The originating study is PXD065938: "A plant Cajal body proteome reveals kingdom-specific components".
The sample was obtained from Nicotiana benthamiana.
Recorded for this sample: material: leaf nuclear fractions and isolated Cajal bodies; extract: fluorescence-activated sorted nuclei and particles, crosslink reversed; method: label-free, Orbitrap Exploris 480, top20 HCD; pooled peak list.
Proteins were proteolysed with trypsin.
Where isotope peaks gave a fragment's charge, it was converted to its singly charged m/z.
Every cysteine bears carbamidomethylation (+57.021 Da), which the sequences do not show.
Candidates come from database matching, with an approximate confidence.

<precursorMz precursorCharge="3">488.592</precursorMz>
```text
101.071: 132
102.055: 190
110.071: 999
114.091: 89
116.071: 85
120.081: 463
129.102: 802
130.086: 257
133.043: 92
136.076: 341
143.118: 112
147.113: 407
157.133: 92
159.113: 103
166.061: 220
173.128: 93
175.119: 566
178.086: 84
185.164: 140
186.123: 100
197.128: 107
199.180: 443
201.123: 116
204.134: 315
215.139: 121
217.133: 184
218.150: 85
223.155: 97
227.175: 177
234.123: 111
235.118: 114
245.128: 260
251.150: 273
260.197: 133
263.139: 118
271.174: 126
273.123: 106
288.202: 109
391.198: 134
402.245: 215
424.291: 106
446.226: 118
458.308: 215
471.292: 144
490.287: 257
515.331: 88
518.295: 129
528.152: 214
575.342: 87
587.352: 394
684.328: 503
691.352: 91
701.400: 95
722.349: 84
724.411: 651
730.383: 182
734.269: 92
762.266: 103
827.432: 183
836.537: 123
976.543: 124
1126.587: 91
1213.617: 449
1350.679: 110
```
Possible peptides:
- LHSSDTVHEIVAR (prob. 99%)
Modified residues: none
Calculated mass: 1462.7528 Da
Bonds covered: 7 of 12
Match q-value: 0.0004
Order taken from the database: S4-V7, I10-A12
Matched peaks:
```text
101.071: 132 <?>
102.055: 190 <Imm-E>
110.071: 999 <Imm-H>
114.091: 89 <?>
116.071: 85 <?>
120.081: 463 <?>
129.102: 802 <?>
130.086: 257 <?>
133.043: 92 <?>
136.076: 341 <?>
143.118: 112 <?>
147.113: 407 <?>
157.133: 92 <?>
159.113: 103 <?>
166.061: 220 <?>
173.128: 93 <?>
175.119: 566 <y1>
178.086: 84 <?>
185.164: 140 <?>
186.123: 100 <?>
197.128: 107 <?>
199.180: 443 <?>
201.123: 116 <?>
204.134: 315 <?>
215.139: 121 <?>
217.133: 184 <?>
218.150: 85 <?>
223.155: 97 <a2>
227.175: 177 <?>
234.123: 111 <?>
235.118: 114 <?>
245.128: 260 <?>
251.150: 273 <b2>
260.197: 133 <?>
263.139: 118 <?>
271.174: 126 <?>
273.123: 106 <?>
288.202: 109 <?>
391.198: 134 <?>
402.245: 215 <?>
424.291: 106 <?>
446.226: 118 <?>
458.308: 215 <y4>
471.292: 144 <?>
490.287: 257 <?>
515.331: 88 <?>
518.295: 129 <?>
528.152: 214 <?>
575.342: 87 <?>
587.352: 394 <y5>
684.328: 503 <?>
691.352: 91 <?>
701.400: 95 <?>
722.349: 84 <b7-H2O>
724.411: 651 <y6>
730.383: 182 <?>
734.269: 92 <?>
762.266: 103 <?>
827.432: 183 <?>
836.537: 123 <?>
976.543: 124 <?>
1126.587: 91 <y10>
1213.617: 449 <y11>
1350.679: 110 <y12>
```